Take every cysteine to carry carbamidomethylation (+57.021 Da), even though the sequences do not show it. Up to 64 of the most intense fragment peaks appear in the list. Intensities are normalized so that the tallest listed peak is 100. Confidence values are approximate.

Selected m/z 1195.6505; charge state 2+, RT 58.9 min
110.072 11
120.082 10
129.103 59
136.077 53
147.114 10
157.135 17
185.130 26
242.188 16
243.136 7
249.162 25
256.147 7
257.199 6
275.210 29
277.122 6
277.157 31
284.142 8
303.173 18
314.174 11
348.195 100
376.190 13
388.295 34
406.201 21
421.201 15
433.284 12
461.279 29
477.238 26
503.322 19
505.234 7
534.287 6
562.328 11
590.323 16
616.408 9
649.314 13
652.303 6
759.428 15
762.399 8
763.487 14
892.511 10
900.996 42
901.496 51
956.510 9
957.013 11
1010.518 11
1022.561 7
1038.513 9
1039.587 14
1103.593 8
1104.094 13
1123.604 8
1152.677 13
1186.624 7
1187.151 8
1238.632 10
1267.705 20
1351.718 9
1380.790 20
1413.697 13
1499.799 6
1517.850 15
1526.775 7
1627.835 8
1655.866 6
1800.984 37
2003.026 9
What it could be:
1. AIYLEPWHLDIFEFLDLKK, 99%
Mods: none; Calculated mass: 2389.2722 Da; Matched intensity: 88%; From protein: Ribonucleoside-diphosphate reductase large subunit (RRM1, P23921); Measured neutral mass: 2389.286 Da; Stretches of unproven order: A1-I2, P6-W7, F12-E13
Annotated peaks:
m/z 110.072: Imm-H
m/z 120.082: Imm-F
m/z 129.103: y1-H2O+
m/z 136.077: Imm-Y
m/z 147.114: y1+
m/z 157.135: a2+
m/z 185.130: b2+
m/z 242.188: int(LK)
m/z 243.136: int(LE)
m/z 249.162: int(IY-CO)
m/z 256.147: int(PW-CO)
m/z 257.199: y2-H2O+
m/z 275.210: y2+
m/z 277.122: int(FE)
m/z 277.157: int(IY)
m/z 284.142: int(PW)
m/z 348.195: b3+
m/z 376.190: int(DIF)
m/z 388.295: y3+
m/z 406.201: int(YLE)
m/z 421.201: int(PWH)
m/z 433.284: a4+
m/z 461.279: b4+
m/z 503.322: y4+
m/z 505.234: int(DIFE)
m/z 534.287: int(PWHL)
m/z 562.328: a5+
m/z 590.323: b5+
m/z 616.408: y5+
m/z 649.314: int(PWHLD)
m/z 759.428: y12++
m/z 762.399: int(PWHLDI)
m/z 900.996: y14++
m/z 901.496: y14++ isotope
m/z 956.510: y15-H2O++
m/z 957.013: y15-NH3++
m/z 1010.518: b8+
m/z 1022.561: y8-NH3+
m/z 1039.587: y8+
m/z 1103.593: y17++
m/z 1104.094: y17++ isotope
m/z 1123.604: b9+
m/z 1152.677: y9+
m/z 1187.151: parent-NH3++
m/z 1238.632: b10+
m/z 1267.705: y10+
m/z 1351.718: b11+
m/z 1380.790: y11+
m/z 1517.850: y12+
m/z 1627.835: b13+
m/z 1800.984: y14+
m/z 2003.026: b16+

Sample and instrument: Sample source (organism): Homo sapiens. Fragmentation by HCD.